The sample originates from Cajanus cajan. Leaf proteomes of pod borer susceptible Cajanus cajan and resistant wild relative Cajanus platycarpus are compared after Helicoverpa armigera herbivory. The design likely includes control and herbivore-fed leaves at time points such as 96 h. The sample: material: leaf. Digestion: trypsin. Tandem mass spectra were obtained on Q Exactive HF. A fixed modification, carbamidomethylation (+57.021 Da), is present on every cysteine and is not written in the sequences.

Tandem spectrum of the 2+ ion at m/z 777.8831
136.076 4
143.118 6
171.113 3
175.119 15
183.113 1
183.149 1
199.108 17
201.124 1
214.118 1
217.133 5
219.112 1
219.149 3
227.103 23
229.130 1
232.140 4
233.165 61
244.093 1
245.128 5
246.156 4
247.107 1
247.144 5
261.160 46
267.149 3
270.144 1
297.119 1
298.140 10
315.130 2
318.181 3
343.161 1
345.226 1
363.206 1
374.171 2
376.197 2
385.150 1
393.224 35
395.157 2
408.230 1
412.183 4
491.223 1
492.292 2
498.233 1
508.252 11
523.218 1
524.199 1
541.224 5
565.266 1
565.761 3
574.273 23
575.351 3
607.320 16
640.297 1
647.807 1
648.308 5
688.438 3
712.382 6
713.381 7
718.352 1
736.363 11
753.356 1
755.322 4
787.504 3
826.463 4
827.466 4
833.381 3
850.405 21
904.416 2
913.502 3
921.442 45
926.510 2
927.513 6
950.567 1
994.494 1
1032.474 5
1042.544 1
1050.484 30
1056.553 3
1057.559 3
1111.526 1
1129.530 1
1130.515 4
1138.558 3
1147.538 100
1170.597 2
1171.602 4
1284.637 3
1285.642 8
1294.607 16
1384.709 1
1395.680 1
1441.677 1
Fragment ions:
y1 +R	175.119
y2 +A	246.156
y3 +F	393.224
y4 +D	508.252
y5 +V	607.320
y6 +E	736.363
y7 +N	850.405
y8 +A	921.442
y9 +E	1050.484
y10 +P	1147.538
y10²⁺	574.273
y11 +F	1294.607
y11²⁺	647.807
y12 +F	1441.677
b2 +IF	261.160
b3 +F	408.230
y2-NH3	229.130
y3-NH3	376.197
y4-NH3	491.223
y6-H2O	718.352
y7-NH3	833.381
y8-NH3	904.416
y9-H2O	1032.474
y10-H2O	1129.530
y10-NH3	1130.515
y10-H2O²⁺	565.266
y10-NH3²⁺	565.761
a2	233.165
int(PE-CO)	199.108
int(FP-CO)	217.133
int(FA)	219.112
int(PE)	227.103
int(NE)	244.093
int(FP)	245.128
int(EAN-H2O)	297.119
int(PEA)	298.140
int(EAN)	315.130
int(NEV)	343.161
int(FPE)	374.171
int(PEAN)	412.183
int(PEANE)	541.224
int(PEANEV)	640.297
Ranked matches: {"IFFPEANEVDFAR": "99%"}
Mods: none
Precursor error: +0.1 ppm
Matched intensity: 80%
Backbone bonds with an ion: 12 of 12
Stretches of unproven order: none
Likely interfering peptide: GIVNNETLGYFIGR/2 at m/z 776.91, with b2 171.113, y2 232.140, y3 345.226, y4 492.292, y6 712.382, y8 926.510